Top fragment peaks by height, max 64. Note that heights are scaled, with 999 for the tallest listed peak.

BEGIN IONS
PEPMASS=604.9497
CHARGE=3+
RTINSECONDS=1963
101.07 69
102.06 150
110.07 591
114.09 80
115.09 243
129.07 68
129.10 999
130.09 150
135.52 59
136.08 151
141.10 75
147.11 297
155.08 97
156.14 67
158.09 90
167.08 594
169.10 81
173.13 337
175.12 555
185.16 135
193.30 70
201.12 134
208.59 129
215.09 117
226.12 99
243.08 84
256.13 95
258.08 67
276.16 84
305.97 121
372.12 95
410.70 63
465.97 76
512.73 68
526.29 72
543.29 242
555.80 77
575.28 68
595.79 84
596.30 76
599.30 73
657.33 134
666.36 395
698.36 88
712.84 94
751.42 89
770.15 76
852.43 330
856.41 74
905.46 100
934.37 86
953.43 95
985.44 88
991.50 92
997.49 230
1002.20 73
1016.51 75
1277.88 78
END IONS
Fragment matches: y1 +K = 147.11, y4 +HLE = 526.29, y10++ = 657.33, b2 +[Gln->pyro-Glu]-QM = 243.08, b3 +E = 372.12, b7 = 934.37, y1-H2O = 129.10, y1-NH3 = 130.09, a2 = 215.09, immonium Q = 101.07, immonium E = 102.06, immonium H = 110.07, immonium Y = 136.08
Assignment: [Gln->pyro-Glu]-QMEQYRDQPQHLEK [0.99]
Modified residues: cyclisation to pyroglutamate on the N-terminus | Chemical formula: C77H117N23O26S | Monoisotopic mass: 1811.8261 Da | Mass error: +0.7 ppm | Share of listed intensity explained: 33% | Backbone bonds with an ion: 6 of 13 | Observed mass: 1811.827 Da | Stretches of unproven order: Q1-M2, Y5-D7, Q8-Q10, H11-E13

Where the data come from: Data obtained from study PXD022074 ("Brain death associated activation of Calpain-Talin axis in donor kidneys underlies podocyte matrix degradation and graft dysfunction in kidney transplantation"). The specimen is from Homo sapiens. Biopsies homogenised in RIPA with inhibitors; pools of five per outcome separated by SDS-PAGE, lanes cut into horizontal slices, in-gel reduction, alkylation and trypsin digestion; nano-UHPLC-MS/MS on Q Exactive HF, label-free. The sample: run type: fraction series; material: kidney cortex biopsy, pooled; fraction: gel slice 06. Digestion was done with trypsin. The experiment used Q Exactive HF as its mass spectrometer.